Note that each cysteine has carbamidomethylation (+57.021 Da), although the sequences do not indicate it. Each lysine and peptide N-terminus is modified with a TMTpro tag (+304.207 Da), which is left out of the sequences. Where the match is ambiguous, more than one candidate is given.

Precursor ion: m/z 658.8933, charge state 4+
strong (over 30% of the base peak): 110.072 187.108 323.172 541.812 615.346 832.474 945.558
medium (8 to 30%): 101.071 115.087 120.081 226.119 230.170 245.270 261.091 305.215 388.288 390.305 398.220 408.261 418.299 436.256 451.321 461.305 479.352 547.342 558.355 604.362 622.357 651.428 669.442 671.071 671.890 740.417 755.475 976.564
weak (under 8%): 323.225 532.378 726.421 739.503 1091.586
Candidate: IEGLDIHFIHVKPPQLPA [0.99]
Chemical formula: C112[13C]14H200N26[15N]4O30
Mass error: +1.6 ppm
Share of listed intensity explained: 75%
Bonds covered: 11 of 17
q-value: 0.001
Protein: Epoxide hydrolase 1 (EPHX1, P07099)
Protein positions: 120-137
Organism: Homo sapiens
Neutral mass: 2631.544 Da
Cleavage: one end was not made by the enzyme
Residues whose order the peaks leave open: L4-D5, V11-K12, P13-L16, P17-A18
Ions assigned:
| m/z | ion |
|---|---|
| 101.071 | imm. Q |
| 110.072 | imm. H |
| 120.081 | imm. F |
| 187.108 | y(2) |
| 226.119 | int(PQ) |
| 305.215 | whole tag |
| 323.172 | int(PPQ) |
| 390.305 | a(1) |
| 398.220 | int(IHF) |
| 418.299 | b(1) |
| 436.256 | int(PPQL) |
| 532.378 | int(VK) |
| 541.812 | b(7)²⁺ |
| 547.342 | b(2) |
| 604.362 | b(3) |
| 615.346 | b(8)²⁺ |
| 622.357 | y(6) |
| 669.442 | int(HVK) |
| 671.071 | b(12)³⁺ |
| 671.890 | b(9)²⁺ |
| 740.417 | b(10)²⁺ |
| 755.475 | int(KPPQ) |
| 832.474 | b(5) |
| 945.558 | b(6) |

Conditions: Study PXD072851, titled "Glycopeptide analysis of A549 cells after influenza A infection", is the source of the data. Experimental condition: organism: Homo sapiens; influenza A virus; strain: A549; material: cells; fraction: F13. Digested with trypsin. The data were collected using HCD fragmentation.